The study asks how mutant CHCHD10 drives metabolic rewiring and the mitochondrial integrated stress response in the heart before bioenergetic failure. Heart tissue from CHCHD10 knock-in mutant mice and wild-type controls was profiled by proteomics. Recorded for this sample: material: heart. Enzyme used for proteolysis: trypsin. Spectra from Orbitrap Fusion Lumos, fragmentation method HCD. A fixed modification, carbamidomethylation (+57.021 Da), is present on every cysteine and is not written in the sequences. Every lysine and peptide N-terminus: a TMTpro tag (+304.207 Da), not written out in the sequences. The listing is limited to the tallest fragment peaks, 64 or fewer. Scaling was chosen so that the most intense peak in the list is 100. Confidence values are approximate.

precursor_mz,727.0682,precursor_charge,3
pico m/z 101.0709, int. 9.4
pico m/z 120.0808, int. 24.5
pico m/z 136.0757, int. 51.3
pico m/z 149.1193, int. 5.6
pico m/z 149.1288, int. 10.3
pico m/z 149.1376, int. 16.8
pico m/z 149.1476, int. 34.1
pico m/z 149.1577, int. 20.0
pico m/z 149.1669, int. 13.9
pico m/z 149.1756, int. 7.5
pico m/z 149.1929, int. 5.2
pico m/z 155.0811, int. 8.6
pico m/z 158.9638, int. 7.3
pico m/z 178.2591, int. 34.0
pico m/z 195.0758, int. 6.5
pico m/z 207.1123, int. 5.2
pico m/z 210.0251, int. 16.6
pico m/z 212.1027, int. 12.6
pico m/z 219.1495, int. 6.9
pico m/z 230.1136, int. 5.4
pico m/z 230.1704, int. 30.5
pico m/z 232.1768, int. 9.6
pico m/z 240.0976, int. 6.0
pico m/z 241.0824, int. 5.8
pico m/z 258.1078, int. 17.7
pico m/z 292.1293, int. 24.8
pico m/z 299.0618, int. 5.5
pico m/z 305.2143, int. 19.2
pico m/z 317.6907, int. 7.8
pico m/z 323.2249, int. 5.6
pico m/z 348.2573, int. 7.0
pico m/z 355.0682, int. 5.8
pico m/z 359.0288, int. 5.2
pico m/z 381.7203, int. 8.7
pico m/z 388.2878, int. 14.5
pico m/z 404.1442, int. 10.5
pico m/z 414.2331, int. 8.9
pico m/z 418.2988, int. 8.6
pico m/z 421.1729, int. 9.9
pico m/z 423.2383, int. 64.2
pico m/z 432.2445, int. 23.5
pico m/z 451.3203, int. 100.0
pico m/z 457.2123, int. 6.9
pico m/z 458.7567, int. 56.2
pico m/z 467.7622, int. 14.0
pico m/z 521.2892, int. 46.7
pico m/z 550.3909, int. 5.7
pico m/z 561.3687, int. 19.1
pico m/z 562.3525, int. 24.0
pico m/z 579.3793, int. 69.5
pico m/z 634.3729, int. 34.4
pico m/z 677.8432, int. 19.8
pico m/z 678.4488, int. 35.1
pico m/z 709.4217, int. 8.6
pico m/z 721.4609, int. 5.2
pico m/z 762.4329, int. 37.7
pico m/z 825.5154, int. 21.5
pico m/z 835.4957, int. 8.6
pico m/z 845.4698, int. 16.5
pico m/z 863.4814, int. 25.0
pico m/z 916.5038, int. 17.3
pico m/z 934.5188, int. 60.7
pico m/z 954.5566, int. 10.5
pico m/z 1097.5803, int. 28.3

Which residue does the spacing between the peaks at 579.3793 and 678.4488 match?
The observed gap, 99.0695, agrees with the residue mass of valine (V), 99.0684.

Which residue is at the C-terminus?
Residue: lysine (K).

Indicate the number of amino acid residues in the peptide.
The peptide has 13 residues.

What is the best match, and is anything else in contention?
TDLQTAYQEFVQK (0.99)

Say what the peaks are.
y1 451.3203; y2 579.3793; y3 678.4488; y4 825.5154; y5 954.5566; b2 521.2892; b3 634.3729; b4 762.4329; b5 863.4814; b6 934.5188; b7 1097.5803; y2-H2O 561.3687; y2-NH3 562.3525; b5-H2O 845.4698; b6-H2O 916.5038; internal QT-H2O 212.1027; internal QT 230.1136; internal QE-H2O 240.0976; internal QE 258.1078; internal YQ 292.1293; internal LQTA 414.2331; internal YQE 421.1729; immonium Q 101.0709; immonium F 120.0808; immonium Y 136.0757; whole tag 305.2143

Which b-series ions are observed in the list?
b2, b3, b4, b5, b6 and b7.

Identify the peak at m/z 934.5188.
Identity of m/z 934.5188: b6 - the first 6 residues (TDLQTA), charge 1+.